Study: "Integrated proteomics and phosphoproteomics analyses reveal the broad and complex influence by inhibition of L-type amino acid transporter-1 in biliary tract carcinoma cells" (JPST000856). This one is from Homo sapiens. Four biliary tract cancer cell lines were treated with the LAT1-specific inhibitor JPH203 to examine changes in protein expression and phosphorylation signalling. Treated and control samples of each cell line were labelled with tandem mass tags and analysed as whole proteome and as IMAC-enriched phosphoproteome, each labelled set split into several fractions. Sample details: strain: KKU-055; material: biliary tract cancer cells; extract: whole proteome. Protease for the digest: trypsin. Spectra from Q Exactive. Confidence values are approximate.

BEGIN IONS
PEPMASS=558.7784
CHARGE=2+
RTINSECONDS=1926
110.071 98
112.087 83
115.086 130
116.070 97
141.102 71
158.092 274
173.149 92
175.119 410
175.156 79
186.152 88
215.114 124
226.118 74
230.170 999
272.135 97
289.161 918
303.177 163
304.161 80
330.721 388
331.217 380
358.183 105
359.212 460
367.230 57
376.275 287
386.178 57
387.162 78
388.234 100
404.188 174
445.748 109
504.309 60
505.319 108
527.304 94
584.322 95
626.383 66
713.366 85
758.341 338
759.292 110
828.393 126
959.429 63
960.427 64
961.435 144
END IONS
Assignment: [TMT6plex]-EPAGEN[Deamidated]GGR, 99%
Modified residues: a TMT 6/10/11-plex tag on the N-terminus and deamidation on N6
Molecular formula: C42[13C]4H74N13[15N]O18
Mass error: +1.1 ppm
Explained intensity: 66%
Bond coverage: 6 of 8
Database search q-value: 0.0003
Source protein: NADPH--cytochrome P450 reductase (POR, P16435)
Neutral mass: 1115.542 Da
Ion assignments:
imm(R-17): 112.09
y1-17: 158.09
y1: 175.12
y2-17: 215.11
int PAG: 226.12
tag ion: 230.17
y3-17: 272.14
y3: 289.16
a1: 331.22
b1: 359.21
y4-18: 386.18
y4-17: 387.16
y4: 404.19
b3: 527.30
b4: 584.32
b5: 713.37
y8: 758.34
b6: 828.39